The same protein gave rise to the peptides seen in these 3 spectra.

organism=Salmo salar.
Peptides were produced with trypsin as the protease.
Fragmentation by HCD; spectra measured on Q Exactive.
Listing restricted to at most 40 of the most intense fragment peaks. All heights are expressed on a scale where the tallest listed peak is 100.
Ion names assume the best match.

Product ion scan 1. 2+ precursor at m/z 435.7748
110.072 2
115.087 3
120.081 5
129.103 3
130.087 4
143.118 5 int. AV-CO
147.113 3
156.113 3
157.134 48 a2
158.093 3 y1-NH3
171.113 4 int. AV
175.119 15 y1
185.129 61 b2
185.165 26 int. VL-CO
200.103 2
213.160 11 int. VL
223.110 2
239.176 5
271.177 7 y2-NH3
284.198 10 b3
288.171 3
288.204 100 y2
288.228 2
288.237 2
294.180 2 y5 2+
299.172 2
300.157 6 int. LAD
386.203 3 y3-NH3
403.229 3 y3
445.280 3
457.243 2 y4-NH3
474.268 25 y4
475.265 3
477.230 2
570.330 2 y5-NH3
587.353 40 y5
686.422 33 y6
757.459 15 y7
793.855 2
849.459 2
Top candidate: LAVLADLR
How sure: very strong, 99%

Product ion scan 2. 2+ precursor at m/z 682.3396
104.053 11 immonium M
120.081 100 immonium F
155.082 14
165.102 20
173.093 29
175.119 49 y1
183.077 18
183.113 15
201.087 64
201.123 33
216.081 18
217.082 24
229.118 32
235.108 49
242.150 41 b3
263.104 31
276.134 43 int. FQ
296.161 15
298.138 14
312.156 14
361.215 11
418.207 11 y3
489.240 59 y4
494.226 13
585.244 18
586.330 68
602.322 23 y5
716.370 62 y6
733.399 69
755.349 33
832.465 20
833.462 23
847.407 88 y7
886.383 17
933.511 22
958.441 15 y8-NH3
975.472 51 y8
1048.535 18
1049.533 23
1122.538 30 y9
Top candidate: AGIFQMNIANER
How sure: very strong, 99%
Probably mixed in: EAIDTVFPSNIR (2+), giving b2 201.09, y5 586.33, y6 733.40, y7 832.47, y8 933.51

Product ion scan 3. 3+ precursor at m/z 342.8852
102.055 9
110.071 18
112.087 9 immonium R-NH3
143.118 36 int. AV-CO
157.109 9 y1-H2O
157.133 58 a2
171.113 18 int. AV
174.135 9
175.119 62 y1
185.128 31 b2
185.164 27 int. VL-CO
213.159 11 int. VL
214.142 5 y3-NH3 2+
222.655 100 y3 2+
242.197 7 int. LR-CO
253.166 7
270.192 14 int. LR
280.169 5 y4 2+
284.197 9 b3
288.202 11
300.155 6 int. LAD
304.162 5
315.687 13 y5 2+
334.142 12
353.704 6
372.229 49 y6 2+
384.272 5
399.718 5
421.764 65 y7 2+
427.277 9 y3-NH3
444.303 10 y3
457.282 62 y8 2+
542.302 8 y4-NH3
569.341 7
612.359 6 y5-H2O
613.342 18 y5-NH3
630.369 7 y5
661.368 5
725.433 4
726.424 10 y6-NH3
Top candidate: LAVLADLRR
How sure: very strong, 99%

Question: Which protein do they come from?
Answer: Phospholipid transfer protein-like (LOC106583677, A0A1S3P7R9).

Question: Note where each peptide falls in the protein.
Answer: AGIFQMNIANER (285-296), LAVLADLR (386-393), LAVLADLRR (386-394).

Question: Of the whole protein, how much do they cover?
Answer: 4% (21 of 486 residues).